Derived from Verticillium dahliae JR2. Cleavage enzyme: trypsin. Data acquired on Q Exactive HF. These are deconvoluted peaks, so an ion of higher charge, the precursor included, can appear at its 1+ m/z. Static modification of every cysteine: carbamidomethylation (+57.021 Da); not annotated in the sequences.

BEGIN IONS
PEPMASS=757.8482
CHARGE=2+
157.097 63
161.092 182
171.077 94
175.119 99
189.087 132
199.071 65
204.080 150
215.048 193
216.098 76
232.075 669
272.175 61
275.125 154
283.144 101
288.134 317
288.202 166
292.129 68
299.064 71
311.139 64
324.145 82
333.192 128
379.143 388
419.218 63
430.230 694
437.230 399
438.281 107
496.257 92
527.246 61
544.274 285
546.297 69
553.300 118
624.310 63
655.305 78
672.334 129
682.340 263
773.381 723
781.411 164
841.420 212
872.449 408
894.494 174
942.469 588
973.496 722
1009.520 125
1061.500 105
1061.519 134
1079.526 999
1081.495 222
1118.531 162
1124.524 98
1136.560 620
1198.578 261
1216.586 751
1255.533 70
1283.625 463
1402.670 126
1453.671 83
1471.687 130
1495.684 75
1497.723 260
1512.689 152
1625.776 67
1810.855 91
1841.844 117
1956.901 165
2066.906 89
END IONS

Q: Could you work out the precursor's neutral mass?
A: In daltons, 1513.682, from (m/z − 1.00728) × 2.

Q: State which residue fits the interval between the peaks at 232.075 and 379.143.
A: The gap comes to 147.068. The residue that fits is phenylalanine (F), residue mass 147.068.

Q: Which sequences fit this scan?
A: ACFYTVTQNPGEK (confidence 0.99)

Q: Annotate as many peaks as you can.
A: 204.080 (a2), 232.075 (b2), 379.143 (b3), 430.230 (y4), 527.246 (y5-NH3), 544.274 (y5), 655.305 (y6-NH3), 672.334 (y6), 773.381 (y7), 872.449 (y8), 973.496 (y9), 1136.560 (y10), 1283.625 (y11)

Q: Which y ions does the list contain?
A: y4, y5, y6, y7, y8, y9, y10 and y11.

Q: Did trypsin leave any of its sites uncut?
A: Zero missed sites.